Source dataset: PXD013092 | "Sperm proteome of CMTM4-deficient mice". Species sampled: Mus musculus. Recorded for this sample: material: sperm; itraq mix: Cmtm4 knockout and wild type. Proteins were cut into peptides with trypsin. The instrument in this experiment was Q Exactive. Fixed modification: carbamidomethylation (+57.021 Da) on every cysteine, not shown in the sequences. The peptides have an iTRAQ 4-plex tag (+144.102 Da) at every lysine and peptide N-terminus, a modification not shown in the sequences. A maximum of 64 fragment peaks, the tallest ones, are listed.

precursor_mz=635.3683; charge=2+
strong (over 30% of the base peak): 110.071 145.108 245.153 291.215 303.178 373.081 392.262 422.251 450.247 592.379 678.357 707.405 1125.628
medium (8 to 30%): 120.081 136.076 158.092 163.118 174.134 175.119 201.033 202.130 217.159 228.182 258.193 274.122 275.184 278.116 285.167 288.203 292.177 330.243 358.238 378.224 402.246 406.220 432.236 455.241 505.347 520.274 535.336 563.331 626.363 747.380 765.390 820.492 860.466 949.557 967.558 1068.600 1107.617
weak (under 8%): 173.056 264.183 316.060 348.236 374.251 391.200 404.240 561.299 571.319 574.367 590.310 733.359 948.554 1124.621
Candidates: {"GTFLDSITK": "99%"}
Chemical formula: C52[13C]6H96N12[15N]2O17; Theoretical neutral mass: 1268.7220 Da; Backbone bonds with an ion: 8 of 8; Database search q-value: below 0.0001; Protein match: Predicted gene, 61592 (Gm61592, A0ABA7IW14); Residues: 652-660; Taxon: Mus musculus; Residues the ladder does not order: none
Fragment assignments: 392.262 (y2), 592.379 (y4), 291.215 (y1), 678.357 (b5), 450.247 (b3), 707.405 (y5), 145.108 (intact tag), 422.251 (a3), 303.178 (b2), 820.492 (y6), 765.390 (b6), 563.331 (b4), 747.380 (b6-18), 202.130 (b1), 626.363 (precursor-18(2+)), 505.347 (y3), 120.081 (imm F), 275.184 (a2), 967.558 (y7), 535.336 (a4), 174.134 (a1), 860.466 (b7-18), 432.236 (b3-18), 1068.600 (y8), 285.167 (b2-18), 574.367 (y4-18), 374.251 (y2-18)